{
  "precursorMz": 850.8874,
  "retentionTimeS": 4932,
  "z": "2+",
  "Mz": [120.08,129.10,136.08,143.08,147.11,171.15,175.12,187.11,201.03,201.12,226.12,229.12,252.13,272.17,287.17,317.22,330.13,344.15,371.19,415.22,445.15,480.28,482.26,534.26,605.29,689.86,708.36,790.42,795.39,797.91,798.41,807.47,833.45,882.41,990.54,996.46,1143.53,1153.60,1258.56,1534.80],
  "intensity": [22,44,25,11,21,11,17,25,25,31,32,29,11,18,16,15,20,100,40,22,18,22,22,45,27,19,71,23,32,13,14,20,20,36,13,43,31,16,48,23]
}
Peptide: IDDVDFNSSPESTFK
Probability correct: 99%
Close rivals: none found
Molecular formula: C74H109N17O29
Theoretical neutral mass: 1699.7577 Da
Error: +1.5 ppm
Matched intensity: 49%
Bond coverage: 9 of 14
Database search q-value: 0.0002
Measured neutral mass: 1699.760 Da
Fragment annotation:
120.08 Imm-F
129.10 y1-H2O
147.11 y1
201.12 a2
229.12 b2
330.13 int(DDV)
344.15 b3
445.15 int(DDVD)
482.26 y4
708.36 y6
795.39 y7
996.46 y9
1143.53 y10
1258.56 y11

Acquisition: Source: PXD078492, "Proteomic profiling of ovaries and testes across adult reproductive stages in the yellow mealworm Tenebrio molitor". The origin of the sample is Tenebrio molitor. Sample details: material: ovary; time: 1 days post-eclosion. Proteolysis was carried out with trypsin. Instrument: Q Exactive HF; fragmentation: HCD.